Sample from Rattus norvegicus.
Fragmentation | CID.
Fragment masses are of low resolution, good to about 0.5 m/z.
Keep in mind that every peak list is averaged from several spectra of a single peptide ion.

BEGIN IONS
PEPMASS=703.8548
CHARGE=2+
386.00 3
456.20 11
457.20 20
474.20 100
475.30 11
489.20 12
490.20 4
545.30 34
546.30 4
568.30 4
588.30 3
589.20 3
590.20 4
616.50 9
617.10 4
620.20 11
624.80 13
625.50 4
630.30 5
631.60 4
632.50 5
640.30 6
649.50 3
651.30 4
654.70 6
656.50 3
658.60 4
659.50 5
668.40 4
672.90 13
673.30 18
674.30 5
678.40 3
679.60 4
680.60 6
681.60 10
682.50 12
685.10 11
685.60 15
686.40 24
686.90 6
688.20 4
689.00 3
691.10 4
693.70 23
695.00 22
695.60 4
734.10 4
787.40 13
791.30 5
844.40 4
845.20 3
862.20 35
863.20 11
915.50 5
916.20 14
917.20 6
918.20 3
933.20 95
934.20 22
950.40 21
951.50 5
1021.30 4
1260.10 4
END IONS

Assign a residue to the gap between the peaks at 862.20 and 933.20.
The distance between the peaks is 71.00, which fits the residue mass of alanine (A), 71.04.

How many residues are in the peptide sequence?
A total of 12 residues.

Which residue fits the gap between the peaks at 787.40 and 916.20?
The interval measures 128.80 and matches glutamate (E), residue mass 129.04.

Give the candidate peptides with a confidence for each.
SVTWAQNEKSTR (99%)

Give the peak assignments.
b4-H2O 456.20 | b4 474.20 | b4 13C 475.30 | b5 545.30 | b5 13C 546.30 | y5 620.20 | b6 673.30 | b6 13C 674.30 | p-H2O^2+ 695.00 | b7 787.40 | y7-H2O 844.40 | y7 862.20 | y7 13C 863.20 | b8 916.20 | b8 13C 917.20 | y8 933.20 | y8 13C 934.20

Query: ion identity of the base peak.
The peak at m/z 474.20 belongs to b4, i.e. the first 4 residues (SVTW), charge 1+.

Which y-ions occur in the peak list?
y5, y7 and y8.

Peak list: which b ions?
b4, b5, b6, b7 and b8.